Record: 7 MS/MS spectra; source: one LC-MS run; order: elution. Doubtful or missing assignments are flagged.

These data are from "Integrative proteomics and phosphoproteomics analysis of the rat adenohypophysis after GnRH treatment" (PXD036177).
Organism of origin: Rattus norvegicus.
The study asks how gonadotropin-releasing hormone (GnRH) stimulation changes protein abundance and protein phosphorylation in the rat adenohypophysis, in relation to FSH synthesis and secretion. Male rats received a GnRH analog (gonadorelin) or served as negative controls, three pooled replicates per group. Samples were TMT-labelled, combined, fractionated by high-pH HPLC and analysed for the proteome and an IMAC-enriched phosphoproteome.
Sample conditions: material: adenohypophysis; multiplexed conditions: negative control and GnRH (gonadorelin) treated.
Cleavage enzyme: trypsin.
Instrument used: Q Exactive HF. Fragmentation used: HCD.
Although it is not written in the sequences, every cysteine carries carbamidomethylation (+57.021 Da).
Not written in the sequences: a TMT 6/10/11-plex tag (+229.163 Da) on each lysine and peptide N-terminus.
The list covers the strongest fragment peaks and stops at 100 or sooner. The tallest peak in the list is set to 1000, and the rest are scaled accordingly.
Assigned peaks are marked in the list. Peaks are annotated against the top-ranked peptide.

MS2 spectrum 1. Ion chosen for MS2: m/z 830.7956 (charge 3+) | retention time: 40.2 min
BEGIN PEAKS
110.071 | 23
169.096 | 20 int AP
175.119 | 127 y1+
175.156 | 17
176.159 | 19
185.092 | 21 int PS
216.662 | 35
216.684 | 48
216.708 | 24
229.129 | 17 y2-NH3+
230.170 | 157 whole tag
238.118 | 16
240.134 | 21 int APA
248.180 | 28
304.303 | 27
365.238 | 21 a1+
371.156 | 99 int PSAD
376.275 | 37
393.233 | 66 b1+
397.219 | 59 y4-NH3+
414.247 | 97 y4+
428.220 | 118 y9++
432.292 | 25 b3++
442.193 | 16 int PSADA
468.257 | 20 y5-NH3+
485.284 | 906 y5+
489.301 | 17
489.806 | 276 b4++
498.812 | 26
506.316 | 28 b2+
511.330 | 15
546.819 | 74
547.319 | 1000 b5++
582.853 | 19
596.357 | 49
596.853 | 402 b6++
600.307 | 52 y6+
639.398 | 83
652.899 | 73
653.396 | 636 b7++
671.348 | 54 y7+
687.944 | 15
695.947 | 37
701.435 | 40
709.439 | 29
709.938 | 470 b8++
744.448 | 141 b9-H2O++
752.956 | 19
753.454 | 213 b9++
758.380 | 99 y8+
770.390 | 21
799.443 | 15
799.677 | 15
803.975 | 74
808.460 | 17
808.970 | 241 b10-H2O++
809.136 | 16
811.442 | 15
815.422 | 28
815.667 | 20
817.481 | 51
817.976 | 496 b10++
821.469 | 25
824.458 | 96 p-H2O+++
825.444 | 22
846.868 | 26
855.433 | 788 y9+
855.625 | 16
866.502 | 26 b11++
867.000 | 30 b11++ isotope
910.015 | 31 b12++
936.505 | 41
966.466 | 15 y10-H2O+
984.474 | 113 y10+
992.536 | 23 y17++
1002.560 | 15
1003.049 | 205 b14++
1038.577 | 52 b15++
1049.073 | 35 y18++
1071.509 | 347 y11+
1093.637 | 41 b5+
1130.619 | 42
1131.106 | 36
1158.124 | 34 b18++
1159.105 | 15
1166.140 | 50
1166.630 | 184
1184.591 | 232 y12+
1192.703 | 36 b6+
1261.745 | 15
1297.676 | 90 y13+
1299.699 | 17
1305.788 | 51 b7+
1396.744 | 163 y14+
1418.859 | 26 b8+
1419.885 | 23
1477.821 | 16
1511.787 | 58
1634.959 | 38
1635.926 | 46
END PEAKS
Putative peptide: YIKDDVILSEPSADAPAAR via the M+1 peak
Match probability: 0.99
Modifications: only the fixed ones
Monoisotopic mass: 2488.3579 Da
Share of listed intensity explained: 83%
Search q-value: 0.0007
Species: Rattus norvegicus
Precursor neutral mass: 2489.365 Da (M+1 peak)
Order taken from the database: P16-A18

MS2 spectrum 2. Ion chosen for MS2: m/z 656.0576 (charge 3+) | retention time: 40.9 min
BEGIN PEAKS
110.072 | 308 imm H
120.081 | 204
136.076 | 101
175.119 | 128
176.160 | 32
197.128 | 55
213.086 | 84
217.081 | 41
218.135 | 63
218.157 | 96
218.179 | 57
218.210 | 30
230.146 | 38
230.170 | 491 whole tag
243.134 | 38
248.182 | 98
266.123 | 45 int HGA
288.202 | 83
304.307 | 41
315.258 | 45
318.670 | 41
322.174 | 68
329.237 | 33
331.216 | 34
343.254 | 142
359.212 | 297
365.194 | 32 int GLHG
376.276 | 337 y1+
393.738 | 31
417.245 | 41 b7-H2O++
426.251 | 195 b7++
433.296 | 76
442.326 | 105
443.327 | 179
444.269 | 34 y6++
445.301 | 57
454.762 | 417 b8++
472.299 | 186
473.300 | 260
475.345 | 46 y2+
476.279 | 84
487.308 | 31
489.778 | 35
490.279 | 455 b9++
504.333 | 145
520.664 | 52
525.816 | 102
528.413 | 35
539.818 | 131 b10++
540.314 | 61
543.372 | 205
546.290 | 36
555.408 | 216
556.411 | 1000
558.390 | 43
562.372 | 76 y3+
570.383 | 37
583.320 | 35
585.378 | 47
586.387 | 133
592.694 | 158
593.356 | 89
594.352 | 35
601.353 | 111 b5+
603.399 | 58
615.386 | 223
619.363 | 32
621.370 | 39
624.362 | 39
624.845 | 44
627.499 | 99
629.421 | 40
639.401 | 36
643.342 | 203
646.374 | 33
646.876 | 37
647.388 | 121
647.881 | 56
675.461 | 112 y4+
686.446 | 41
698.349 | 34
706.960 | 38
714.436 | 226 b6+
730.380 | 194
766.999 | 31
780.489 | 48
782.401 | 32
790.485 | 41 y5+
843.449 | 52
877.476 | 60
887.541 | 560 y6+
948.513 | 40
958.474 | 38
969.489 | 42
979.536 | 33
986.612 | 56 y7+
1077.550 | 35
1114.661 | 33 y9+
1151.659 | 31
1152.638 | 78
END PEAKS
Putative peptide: GSGIGLHGAVPDLSVK via the M+1 peak
Match probability: 0.99
Modifications: only the fixed ones
Monoisotopic mass: 1964.1461 Da
Share of listed intensity explained: 34%
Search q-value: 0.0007
Species: Rattus norvegicus
Precursor neutral mass: 1965.151 Da (M+1 peak)
Order taken from the database: G1-G5

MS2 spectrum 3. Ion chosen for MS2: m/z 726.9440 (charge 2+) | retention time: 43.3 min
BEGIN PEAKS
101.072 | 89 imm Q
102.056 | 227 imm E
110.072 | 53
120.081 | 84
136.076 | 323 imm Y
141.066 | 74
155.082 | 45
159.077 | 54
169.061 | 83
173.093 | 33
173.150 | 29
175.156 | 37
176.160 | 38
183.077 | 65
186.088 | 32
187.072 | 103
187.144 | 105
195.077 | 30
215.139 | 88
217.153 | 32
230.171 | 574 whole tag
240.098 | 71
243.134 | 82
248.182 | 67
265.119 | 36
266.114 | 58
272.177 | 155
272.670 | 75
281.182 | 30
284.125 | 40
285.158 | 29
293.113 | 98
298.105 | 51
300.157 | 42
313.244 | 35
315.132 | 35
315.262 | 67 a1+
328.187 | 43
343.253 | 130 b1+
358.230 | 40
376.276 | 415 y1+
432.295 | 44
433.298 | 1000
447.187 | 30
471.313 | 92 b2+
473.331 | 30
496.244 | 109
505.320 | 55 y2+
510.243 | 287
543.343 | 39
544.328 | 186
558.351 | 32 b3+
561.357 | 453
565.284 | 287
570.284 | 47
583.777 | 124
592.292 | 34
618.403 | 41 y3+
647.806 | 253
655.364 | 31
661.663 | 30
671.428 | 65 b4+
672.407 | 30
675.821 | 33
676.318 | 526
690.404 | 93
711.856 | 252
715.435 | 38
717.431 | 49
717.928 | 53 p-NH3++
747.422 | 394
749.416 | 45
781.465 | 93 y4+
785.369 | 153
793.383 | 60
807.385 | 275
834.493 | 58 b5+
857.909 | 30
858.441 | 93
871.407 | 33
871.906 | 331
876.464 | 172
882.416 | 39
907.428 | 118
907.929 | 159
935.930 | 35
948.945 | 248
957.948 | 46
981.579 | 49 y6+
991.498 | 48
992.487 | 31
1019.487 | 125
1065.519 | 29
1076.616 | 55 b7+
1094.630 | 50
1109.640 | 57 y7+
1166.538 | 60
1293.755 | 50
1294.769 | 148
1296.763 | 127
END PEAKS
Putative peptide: IQSIYLEK via the M+1 peak
Match probability: 0.80
Alternatives: other - 0.20
Precursor neutral mass: 1451.873 Da (M+1 peak)

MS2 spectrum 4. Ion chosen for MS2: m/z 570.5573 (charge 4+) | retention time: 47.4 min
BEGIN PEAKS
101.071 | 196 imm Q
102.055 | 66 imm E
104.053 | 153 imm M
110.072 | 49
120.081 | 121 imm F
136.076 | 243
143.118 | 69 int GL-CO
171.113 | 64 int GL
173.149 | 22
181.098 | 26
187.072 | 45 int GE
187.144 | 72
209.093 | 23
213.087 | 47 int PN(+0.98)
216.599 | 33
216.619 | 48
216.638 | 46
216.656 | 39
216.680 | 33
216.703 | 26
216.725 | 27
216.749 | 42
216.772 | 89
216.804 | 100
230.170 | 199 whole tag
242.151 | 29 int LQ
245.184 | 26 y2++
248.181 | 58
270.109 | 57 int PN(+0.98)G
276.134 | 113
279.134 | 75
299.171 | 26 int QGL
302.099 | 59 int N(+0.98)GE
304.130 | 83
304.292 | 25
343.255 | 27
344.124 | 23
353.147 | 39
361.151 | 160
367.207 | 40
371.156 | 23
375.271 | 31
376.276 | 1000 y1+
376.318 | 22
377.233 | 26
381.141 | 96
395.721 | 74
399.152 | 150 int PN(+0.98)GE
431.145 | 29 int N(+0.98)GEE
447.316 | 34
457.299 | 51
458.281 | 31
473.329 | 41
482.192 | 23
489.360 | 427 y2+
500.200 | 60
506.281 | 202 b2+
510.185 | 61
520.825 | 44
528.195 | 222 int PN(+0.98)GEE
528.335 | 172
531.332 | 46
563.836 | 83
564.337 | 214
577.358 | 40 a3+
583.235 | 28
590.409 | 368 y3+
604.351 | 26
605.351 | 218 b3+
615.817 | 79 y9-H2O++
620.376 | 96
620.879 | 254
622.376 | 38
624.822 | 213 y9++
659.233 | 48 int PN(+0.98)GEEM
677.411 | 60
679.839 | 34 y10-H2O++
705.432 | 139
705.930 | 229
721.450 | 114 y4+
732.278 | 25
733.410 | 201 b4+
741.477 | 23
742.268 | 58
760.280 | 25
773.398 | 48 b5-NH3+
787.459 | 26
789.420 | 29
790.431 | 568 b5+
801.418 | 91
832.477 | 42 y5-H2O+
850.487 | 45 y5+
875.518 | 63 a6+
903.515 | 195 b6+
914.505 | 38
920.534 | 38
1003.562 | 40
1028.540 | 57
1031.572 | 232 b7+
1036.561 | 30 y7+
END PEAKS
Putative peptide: FEVQGLQPN(+0.98)GEEMTLK
Match probability: 0.90
Modifications: deamidation on N9
Monoisotopic mass: 2278.1921 Da
Share of listed intensity explained: 59%
Species: Rattus norvegicus
Precursor neutral mass: 2278.200 Da
Order taken from the database: F1-E2, P8-N9, G10-E11

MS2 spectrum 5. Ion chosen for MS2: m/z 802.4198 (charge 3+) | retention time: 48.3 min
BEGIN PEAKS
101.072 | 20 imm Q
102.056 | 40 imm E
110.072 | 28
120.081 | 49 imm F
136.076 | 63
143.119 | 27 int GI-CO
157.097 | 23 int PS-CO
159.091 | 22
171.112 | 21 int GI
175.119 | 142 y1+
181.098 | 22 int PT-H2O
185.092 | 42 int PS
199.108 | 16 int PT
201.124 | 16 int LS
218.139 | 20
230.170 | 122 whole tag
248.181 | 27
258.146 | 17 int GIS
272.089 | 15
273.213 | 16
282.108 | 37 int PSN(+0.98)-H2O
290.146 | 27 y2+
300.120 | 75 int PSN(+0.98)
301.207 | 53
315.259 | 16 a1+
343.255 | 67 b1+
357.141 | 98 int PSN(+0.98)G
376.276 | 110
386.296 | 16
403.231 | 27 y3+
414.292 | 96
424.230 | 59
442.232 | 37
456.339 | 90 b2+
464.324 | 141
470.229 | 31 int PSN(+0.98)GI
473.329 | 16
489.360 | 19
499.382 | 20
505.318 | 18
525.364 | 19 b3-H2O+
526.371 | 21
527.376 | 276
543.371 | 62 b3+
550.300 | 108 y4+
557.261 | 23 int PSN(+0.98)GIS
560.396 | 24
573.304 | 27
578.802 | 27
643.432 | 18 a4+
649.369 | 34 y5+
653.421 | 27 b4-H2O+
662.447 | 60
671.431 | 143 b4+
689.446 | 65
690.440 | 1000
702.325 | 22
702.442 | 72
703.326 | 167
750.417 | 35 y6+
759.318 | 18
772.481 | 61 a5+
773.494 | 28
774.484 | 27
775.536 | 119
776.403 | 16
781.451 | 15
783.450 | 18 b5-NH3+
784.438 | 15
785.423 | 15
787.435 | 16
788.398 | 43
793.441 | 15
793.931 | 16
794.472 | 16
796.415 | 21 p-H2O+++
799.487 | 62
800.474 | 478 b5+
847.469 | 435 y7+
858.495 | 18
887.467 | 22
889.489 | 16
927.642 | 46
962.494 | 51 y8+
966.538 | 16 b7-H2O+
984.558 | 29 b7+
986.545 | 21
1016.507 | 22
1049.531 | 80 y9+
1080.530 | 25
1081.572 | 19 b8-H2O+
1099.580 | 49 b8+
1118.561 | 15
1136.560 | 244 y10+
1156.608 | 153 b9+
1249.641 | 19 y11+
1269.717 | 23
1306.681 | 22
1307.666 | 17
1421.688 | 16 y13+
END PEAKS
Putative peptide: LLSQEPSN(+0.98)GISSDPTVFLDR
Match probability: 0.99
Modifications: deamidation on N8
Monoisotopic mass: 2404.2325 Da
Share of listed intensity explained: 50%
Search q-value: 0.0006
Species: Rattus norvegicus
Precursor neutral mass: 2404.238 Da
Order taken from the database: P6-S7

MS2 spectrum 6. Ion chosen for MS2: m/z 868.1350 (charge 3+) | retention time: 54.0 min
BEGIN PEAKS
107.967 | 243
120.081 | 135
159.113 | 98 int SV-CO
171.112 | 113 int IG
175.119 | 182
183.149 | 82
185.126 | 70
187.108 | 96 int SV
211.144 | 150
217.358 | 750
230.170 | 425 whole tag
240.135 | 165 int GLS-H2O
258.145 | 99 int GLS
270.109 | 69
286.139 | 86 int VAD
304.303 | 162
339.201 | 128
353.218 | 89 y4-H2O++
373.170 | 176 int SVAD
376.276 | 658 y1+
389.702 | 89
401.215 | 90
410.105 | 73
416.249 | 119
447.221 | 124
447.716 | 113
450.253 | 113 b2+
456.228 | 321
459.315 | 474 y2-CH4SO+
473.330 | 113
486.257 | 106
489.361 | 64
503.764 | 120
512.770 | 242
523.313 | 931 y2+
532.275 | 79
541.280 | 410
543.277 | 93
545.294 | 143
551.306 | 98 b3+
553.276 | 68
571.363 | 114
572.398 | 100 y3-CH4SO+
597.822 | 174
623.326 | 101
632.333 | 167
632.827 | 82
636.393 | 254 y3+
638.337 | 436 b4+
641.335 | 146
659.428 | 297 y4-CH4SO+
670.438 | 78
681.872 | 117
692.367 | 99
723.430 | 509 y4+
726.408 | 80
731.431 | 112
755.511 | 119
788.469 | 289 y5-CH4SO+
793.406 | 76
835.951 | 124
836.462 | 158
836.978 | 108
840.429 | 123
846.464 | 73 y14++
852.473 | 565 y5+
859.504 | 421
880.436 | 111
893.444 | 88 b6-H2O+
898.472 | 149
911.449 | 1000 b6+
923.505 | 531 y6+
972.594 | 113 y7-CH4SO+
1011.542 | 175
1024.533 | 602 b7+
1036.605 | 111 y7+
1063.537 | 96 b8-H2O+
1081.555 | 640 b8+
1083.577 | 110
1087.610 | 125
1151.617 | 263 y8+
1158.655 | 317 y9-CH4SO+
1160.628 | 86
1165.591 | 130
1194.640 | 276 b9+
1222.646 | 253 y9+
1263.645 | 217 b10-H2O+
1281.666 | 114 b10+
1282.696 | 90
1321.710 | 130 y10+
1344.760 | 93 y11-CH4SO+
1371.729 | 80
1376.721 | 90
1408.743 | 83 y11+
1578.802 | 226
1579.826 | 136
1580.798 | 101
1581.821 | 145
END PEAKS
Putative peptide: GYTSW(+15.99)AIGLSVADLAESIM(+15.99)K
Match probability: 0.75
Alternatives: other - 0.25
Precursor neutral mass: 2601.383 Da

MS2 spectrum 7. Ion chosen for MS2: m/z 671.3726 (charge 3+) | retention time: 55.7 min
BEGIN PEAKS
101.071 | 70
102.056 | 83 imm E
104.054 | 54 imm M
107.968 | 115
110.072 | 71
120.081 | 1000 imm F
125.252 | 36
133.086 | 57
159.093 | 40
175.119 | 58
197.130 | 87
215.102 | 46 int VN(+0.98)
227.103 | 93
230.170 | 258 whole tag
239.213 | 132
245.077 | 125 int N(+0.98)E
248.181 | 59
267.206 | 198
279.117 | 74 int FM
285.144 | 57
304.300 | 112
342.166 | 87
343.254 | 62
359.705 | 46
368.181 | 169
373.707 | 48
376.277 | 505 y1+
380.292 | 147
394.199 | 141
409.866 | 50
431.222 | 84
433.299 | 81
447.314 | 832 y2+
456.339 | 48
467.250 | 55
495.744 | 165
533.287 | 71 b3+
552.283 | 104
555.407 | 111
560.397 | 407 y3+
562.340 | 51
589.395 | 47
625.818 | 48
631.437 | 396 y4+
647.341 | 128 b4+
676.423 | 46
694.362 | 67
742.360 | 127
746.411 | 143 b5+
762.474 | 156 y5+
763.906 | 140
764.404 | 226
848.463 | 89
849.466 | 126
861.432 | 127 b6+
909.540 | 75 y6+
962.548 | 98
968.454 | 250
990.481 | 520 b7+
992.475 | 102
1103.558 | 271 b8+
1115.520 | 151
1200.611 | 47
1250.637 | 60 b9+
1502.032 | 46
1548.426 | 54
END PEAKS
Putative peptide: TAMNVN(+0.98)EIFMAIAK
Match probability: 0.99
Modifications: deamidation on N6
Monoisotopic mass: 2011.0888 Da
Share of listed intensity explained: 55%
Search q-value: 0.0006
Precursor neutral mass: 2011.096 Da
Order taken from the database: T1-M3